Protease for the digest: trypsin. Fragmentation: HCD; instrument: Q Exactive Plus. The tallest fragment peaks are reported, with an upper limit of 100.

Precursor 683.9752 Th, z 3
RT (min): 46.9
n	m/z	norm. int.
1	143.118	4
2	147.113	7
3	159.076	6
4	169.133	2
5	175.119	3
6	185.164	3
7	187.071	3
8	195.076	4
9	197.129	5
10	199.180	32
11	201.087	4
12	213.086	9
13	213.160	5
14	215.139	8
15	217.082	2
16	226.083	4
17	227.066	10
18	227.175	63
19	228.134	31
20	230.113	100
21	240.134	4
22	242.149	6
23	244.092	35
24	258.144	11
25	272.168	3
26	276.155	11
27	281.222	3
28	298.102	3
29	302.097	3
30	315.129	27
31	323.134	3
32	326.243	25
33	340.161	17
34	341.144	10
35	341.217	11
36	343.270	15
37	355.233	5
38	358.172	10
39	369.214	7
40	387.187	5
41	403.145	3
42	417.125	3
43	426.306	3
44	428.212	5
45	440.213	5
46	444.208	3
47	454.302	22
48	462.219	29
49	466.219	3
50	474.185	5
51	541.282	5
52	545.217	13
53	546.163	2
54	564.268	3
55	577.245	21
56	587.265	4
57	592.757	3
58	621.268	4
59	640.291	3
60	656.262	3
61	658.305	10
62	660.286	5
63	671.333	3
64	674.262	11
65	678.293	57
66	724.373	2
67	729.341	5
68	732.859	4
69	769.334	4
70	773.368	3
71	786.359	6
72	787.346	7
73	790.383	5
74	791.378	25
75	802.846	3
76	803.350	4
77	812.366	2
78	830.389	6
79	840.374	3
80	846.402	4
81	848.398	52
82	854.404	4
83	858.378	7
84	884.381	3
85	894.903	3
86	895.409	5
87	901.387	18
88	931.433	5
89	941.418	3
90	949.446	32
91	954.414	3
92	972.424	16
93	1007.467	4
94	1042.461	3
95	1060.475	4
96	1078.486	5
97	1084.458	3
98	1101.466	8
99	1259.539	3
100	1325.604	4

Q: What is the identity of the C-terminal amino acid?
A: Residue: lysine (K).

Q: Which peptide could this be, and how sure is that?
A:
#1 DQALKDDDAETGLTDGEEK - 99%

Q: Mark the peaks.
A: {"147.113": "y1", "276.155": "y2", "462.219": "y4", "577.245": "y5", "678.293": "y6", "791.378": "y7", "848.398": "y8", "949.446": "y9", "1078.486": "y10", "244.092": "b2", "315.129": "b3", "428.212": "b4", "671.333": "b6", "786.359": "b7", "901.387": "b8", "972.424": "b9", "1101.466": "b10", "1259.539": "b12", "258.144": "y2-H2O", "387.187": "y3-H2O", "444.208": "y4-H2O", "660.286": "y6-H2O", "773.368": "y7-H2O", "830.389": "y8-H2O", "931.433": "y9-H2O", "466.219": "y9-H2O^2", "1060.475": "y10-H2O", "802.846": "y15-H2O^2", "894.903": "y17-H2O^2", "226.083": "b2-H2O", "227.066": "b2-NH3", "298.102": "b3-NH3", "769.334": "b7-NH3", "954.414": "b9-H2O", "592.757": "b11-H2O^2", "621.268": "b12-H2O^2", "159.076": "internal TG", "187.071": "internal DA", "197.129": "internal LT-H2O", "201.087": "internal AE", "215.139": "internal LT", "217.082": "internal TD", "302.097": "internal DDA", "403.145": "internal TDGE", "417.125": "internal DDDA", "474.185": "internal KDDD", "803.350": "y15-H2O^2 isotope", "895.409": "y17-H2O^2 isotope"}

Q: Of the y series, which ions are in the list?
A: y1, y2, y4, y5, y6, y7, y8, y9 and y10.